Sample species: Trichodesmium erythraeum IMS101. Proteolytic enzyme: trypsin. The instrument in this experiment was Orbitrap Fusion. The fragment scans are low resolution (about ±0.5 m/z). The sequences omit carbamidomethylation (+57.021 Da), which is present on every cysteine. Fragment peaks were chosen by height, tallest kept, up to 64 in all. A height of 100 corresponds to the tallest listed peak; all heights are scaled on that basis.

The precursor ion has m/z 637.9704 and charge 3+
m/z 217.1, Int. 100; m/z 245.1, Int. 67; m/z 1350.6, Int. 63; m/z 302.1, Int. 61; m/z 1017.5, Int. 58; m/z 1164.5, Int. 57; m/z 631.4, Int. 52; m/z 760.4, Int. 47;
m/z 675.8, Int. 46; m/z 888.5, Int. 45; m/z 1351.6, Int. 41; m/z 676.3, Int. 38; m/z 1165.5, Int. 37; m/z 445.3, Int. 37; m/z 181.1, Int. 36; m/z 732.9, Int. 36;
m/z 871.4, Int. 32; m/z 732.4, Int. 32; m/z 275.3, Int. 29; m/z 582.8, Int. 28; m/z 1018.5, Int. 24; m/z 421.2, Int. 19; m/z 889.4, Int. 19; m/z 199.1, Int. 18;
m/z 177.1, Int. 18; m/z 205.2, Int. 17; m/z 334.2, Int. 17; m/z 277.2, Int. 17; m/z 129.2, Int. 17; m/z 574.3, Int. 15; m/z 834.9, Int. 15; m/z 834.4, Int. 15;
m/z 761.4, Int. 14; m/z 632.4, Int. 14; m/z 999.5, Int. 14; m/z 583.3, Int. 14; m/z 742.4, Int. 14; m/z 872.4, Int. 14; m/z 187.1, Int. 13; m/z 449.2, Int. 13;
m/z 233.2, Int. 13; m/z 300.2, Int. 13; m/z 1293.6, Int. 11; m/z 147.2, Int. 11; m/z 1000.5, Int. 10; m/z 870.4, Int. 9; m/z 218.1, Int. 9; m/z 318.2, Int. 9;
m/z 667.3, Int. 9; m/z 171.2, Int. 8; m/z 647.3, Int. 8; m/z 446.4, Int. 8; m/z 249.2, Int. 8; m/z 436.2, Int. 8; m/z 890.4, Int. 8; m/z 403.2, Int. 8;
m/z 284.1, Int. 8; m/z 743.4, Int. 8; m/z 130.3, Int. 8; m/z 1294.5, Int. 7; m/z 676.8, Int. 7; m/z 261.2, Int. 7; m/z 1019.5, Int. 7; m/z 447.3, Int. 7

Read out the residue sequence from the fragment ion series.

The precursor at m/z 637.9704 with charge 3+ has a neutral mass of 1910.889 Da.

y ladder from the C-terminus, baseline water + proton = 19.018:
y1 147.2: +128.2 = K/Q
y2 275.3: +128.1 = K/Q
y4 445.3: +170.0 = a gap that could be A + V, or G + L/I
y5 574.3: +129.0 = E
y6 631.4: +57.1 = G
y7 760.4: +129.0 = E
y8 888.5: +128.1 = K/Q
y9 1017.5: +129.0 = E
y10 1164.5: +147.0 = F
y11 1293.6: +129.1 = E
y12 1350.6: +57.0 = G
MH+ - last y ion: 561.3 = a gap, left open

Take a proton (1.007) as the start and read the b series from the N-terminus:
b2 245.1: +244.1 = a gap that could be D + E, or F + P, or L/I + M, or M(+15.99) + P
b3 302.1: +57.0 = G
b4 449.2: +147.1 = F

The complement of y 1350.6 lies 113.1 from b 449.2: L/I

That gives {244.1}GFLGEFE(K/Q)EGE{170.0}(K/Q)(K/Q); these steps do not settle the rest. Read L as L or I.

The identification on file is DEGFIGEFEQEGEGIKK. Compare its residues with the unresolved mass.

244.1 Da is DE, whose residues add up to 244.070.
170.0 Da is GI, whose residues add up to 170.106.
The peptide's calculated mass is 1910.890 Da.

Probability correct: 0.99
Fragment ions: {"147.2": "y1", "275.3": "y2", "445.3": "y4", "574.3": "y5", "631.4": "y6", "760.4": "y7", "888.5": "y8", "1017.5": "y9", "1164.5": "y10", "582.8": "y10++", "1293.6": "y11", "647.3": "y11++", "1350.6": "y12", "675.8": "y12++", "732.9": "y13++", "834.4": "y15++", "245.1": "b2", "302.1": "b3", "449.2": "b4", "742.4": "y7-H2O", "870.4": "y8-H2O", "999.5": "y9-H2O", "284.1": "b3-H2O", "217.1": "a2", "421.2": "a4", "667.3": "y12-NH3++ or y12-H2O++", "446.4": "y4 13C", "632.4": "y6 13C", "761.4": "y7 13C", "889.4": "y8 13C", "1000.5": "y9-H2O 13C", "1018.5": "y9 13C", "1165.5": "y10 13C", "1294.5": "y11 13C", "1351.6": "y12 13C"}